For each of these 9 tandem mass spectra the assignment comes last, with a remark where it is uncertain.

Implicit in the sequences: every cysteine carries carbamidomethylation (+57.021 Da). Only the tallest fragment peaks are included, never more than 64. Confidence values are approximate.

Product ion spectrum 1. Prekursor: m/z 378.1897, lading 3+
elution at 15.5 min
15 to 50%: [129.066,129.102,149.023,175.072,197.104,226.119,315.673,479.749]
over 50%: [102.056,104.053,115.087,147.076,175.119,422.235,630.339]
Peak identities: y7²⁺ at 422.235; y5 at 630.339; y1 at 175.119; a2 at 147.076; imm(M) at 104.053; y5²⁺ at 315.673; y8²⁺ at 479.749; b2 at 175.072; internal-PQ at 226.119
Interpretation: SSDGRPQVMR (high)
Precursor mass error: +1.6 ppm | Intensity explained: 65% | Bonds covered: 4 of 9

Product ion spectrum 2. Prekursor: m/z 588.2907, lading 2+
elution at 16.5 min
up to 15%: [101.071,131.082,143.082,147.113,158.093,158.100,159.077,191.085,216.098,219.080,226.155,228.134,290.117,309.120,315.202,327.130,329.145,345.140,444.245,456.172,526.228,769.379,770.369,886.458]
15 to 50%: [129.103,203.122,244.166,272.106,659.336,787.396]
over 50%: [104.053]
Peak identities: imm(M) at 104.053; y2 at 244.166; b3-H2O at 272.106; y6 at 659.336; y7 at 787.396; y1-H2O at 129.103; y1 at 147.113; y3 at 315.202; a2 at 131.082; imm(Q) at 101.071; internal-QS at 216.098; y7-NH3 at 770.369; b3 at 290.117; b2 at 159.077; y2-H2O at 226.155; internal-SM-CO at 191.085; internal-VQ at 228.134; internal-SM at 219.080; internal-SQE at 345.140; internal-SQE-H2O at 327.130; y8 at 886.458; internal-QEA at 329.145; y7-H2O at 769.379; y4 at 444.245
Interpretation: ASMVQSQEAPK (very high)
Precursor mass error: +1.4 ppm | Intensity explained: 85% | Bonds covered: 8 of 10 | Species: Mus musculus

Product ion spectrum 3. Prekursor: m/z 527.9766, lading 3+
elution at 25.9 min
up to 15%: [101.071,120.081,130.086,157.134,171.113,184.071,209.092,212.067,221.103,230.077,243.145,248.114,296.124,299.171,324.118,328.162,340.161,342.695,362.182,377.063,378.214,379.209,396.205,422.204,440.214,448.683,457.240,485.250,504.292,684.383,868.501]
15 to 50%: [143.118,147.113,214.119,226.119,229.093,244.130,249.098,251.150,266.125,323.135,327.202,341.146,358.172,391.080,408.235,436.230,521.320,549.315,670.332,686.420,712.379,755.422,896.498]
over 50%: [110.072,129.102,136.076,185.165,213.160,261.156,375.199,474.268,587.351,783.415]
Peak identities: y3 at 375.199; y1-H2O at 129.102; internal-LV-CO at 185.165; y2 at 261.156; imm(H) at 110.072; b7 at 783.415; y4 at 474.268; y5 at 587.351; internal-LV at 213.160; imm(Y) at 136.076; y3-NH3 at 358.172; b5 at 549.315; y2-NH3 at 244.130; b6 at 712.379; b8 at 896.498; b4 at 436.230; a2 at 143.118; a5 at 521.320; internal-NN at 229.093; internal-HL at 251.150; y1 at 147.113; y6 at 686.420; internal-VN at 214.119; a4 at 408.235; internal-LVN at 327.202; internal-QH at 266.125; a7 at 755.422; internal-LQH at 379.209; imm(Q) at 101.071; a8 at 868.501; internal-VNN at 328.162; a6 at 684.383; internal-HLYA at 485.250; y1-NH3 at 130.086; y4-NH3 at 457.240; y2-H2O at 243.145; b3 at 299.171; b2 at 171.113
Interpretation: GLQHLYALVLVNNK (very high)
Precursor mass error: +2.6 ppm | Intensity explained: 79% | Bonds covered: 12 of 13 | Species: Mus musculus

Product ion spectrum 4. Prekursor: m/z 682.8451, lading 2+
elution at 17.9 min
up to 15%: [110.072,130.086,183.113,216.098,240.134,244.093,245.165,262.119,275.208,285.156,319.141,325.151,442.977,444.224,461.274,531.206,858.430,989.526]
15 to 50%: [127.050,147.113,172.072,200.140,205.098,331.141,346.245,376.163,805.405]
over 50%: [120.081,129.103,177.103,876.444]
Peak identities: imm(F) at 120.081; a2 at 177.103; y1-H2O at 129.103; y8 at 876.444; b2 at 205.098; internal-AK at 200.140; y7 at 805.405; internal-GN at 172.072; y3 at 346.245; y1 at 147.113; b4 at 376.163; y2 at 275.208; y1-NH3 at 130.086; y9 at 989.526; b3 at 262.119; internal-GNI at 285.156; internal-TN at 216.098; internal-FGN at 319.141; internal-NE at 244.093; y8-H2O at 858.430; y4 at 461.274
Interpretation: GFGNIATNEDAKK (very high)
Precursor mass error: +1.8 ppm | Intensity explained: 84% | Bonds covered: 9 of 12 | Species: Mus musculus

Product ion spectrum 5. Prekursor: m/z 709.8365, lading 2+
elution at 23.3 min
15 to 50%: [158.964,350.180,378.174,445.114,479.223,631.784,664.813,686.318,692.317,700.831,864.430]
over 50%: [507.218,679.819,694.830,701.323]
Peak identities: -
Interpretation: none found

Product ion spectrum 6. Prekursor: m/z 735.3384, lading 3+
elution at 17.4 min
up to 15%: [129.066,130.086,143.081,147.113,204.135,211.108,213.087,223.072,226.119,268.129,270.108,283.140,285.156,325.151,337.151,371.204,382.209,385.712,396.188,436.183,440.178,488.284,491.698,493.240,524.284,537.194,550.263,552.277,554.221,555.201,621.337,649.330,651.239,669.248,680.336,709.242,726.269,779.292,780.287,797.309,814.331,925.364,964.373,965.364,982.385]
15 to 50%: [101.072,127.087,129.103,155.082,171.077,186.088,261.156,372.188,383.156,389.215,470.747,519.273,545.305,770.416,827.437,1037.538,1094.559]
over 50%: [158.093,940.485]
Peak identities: -
Interpretation: unidentified

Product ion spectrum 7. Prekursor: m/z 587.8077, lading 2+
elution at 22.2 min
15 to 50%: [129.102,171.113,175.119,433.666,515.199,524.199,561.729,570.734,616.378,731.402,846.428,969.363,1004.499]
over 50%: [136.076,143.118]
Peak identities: a2 at 143.118; b2 at 171.113; y1 at 175.119; y9 at 1004.499; y5 at 616.378; y7 at 846.428; y6 at 731.402
Interpretation: GLGTDDNTLIR (high)
Precursor mass error: +1.6 ppm | Intensity explained: 49% | Bonds covered: 5 of 10 | Species: Mus musculus

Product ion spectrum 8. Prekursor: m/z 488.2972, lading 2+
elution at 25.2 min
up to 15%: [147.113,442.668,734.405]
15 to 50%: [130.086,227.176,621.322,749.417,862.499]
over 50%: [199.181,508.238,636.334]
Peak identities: a2 at 199.181; y5 at 636.334; y6 at 749.417; b2 at 227.176; y7 at 862.499; y1-NH3 at 130.086; y1 at 147.113
Interpretation: LLLDNFLK (high)
Precursor mass error: -0.2 ppm | Intensity explained: 75% | Bonds covered: 4 of 7 | Species: Mus musculus

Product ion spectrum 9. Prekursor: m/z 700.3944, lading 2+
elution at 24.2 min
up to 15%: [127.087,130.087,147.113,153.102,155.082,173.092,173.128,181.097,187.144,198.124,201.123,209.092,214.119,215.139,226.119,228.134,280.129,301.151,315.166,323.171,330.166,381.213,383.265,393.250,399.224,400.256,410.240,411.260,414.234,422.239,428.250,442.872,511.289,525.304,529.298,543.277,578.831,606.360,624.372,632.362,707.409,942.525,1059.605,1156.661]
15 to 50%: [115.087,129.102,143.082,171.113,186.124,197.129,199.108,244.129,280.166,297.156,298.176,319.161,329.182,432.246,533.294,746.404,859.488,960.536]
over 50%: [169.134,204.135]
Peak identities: -
Interpretation: unknown

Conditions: Species sampled: Mus musculus. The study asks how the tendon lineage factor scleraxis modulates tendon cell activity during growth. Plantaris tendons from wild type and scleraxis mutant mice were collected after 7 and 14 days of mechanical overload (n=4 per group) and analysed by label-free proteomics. The enzyme used for digestion was trypsin. For these measurements the instrument was Q Exactive.